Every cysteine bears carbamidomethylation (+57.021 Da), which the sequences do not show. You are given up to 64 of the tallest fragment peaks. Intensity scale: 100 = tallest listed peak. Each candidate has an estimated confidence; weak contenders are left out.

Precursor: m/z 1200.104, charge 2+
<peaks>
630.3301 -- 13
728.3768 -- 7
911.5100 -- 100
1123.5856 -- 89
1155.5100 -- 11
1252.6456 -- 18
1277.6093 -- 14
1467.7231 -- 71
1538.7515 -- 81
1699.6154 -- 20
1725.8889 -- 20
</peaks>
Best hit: LGFDLESVASQEPDPALGNGGLGR, 90%
Mods: none
Matched intensity: 84%
Measured neutral mass: 2398.193 Da
Annotation:
y7	630.3301
y10	911.5100
y12	1123.5856
y13	1252.6456
y15	1467.7231
y16	1538.7515

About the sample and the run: Sample origin: Arabidopsis thaliana. Enzymatic digestion was performed using trypsin. Acquired on Q Exactive.